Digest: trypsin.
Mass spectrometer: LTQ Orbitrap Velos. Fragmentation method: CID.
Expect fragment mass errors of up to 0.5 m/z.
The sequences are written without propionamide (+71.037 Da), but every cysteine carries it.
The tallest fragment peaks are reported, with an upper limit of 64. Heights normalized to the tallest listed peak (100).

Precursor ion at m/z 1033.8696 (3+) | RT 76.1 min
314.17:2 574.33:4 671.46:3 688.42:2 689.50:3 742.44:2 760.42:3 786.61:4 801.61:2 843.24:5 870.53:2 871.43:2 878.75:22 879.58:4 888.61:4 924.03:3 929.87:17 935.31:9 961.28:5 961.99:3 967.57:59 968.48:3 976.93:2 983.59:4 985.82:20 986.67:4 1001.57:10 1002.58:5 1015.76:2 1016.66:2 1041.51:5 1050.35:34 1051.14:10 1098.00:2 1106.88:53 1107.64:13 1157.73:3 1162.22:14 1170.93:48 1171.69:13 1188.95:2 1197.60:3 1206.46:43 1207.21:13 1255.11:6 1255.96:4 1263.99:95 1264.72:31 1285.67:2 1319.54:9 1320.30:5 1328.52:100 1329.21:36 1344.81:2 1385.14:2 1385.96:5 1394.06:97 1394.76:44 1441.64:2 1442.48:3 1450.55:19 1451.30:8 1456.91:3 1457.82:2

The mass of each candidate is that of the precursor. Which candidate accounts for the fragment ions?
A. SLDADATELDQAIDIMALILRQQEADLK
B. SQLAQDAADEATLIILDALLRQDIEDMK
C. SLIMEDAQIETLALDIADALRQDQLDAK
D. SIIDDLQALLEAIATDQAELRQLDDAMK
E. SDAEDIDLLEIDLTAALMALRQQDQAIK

Answer C: SLIMEDAQIETLALDIADALRQDQLDAK. b and y ions matched: 4 for A, 5 for B, 23 for C, 5 for D and 7 for E.

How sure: confident
Fragment assignments: 314.17 [b3], 742.44 [b7-H2O], 760.42 [b7], 786.61 [y14 2+], 878.75 [y16 2+], 888.61 [b8], 929.87 [y25 3+], 935.31 [y17 2+], 967.57 [y26 3+], 983.59 [b9-H2O], 985.82 [y18 2+], 1001.57 [b9], 1002.58 [b9 13C], 1050.35 [y19 2+], 1106.88 [y20 2+], 1157.73 [y10], 1170.93 [y21 2+], 1206.46 [y22 2+ or b22 2+], 1263.99 [y23 2+ or b23 2+], 1328.52 [y24 2+], 1344.81 [b12], 1394.06 [y25 2+], 1450.55 [y26 2+], 1456.91 [y13], 1457.82 [y13 13C]